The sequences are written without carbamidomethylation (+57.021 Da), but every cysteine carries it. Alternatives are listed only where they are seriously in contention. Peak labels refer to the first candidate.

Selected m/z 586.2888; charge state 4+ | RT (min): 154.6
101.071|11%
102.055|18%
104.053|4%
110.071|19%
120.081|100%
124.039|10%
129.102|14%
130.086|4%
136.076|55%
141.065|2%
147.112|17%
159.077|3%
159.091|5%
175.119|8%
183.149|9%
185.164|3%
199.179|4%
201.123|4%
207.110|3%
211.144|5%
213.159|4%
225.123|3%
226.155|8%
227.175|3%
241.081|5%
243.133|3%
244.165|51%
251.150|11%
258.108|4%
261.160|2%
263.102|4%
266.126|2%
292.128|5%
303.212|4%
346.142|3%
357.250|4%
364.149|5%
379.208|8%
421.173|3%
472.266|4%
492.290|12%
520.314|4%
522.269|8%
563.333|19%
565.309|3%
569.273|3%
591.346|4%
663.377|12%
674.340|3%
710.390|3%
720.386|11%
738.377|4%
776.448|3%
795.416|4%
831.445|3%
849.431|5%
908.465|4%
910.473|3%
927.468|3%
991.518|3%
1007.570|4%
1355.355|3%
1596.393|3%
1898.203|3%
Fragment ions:
immonium Q 101.071
immonium E 102.055
immonium H 110.071
immonium F 120.081
y1-H2O 129.102
y1-NH3 130.086
immonium Y 136.076
y1 147.112
int(IP-CO) 183.149
int(IP) 211.144
y2-H2O 226.155
y2 244.165
b2 251.150
int(QE) 258.108
int(FD) 263.102
int(HQ) 266.126
int(YQ) 292.128
int(FDT-H2O) 346.142
y3 357.250
int(FDT) 364.149
b3 379.208
int(YQE) 421.173
b4 492.290
y4 520.314
b5 563.333
y5 591.346
b6 710.390
y6 720.386
y7 849.431
b8-H2O 908.465
Proposed sequence: LHQLAFDTYQEFEEAYIPK [0.99]
Chemical formula: C110H156N24O33; Error: -0.2 ppm; Intensity explained: 76%; Cleavages seen: 12 of 18; From protein: Somatotropin (GH1, P01241); Protein's organism: Homo sapiens; Stretches of unproven order: L1-H2, D7-F12

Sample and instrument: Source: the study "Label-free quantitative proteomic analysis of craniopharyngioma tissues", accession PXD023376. Biological source: Homo sapiens. The sample: material: tumor tissue; clinical group: adamantinomatous craniopharyngioma. Protease for the digest: trypsin. The measurements used Q Exactive Plus as the mass spectrometer and HCD for fragmentation.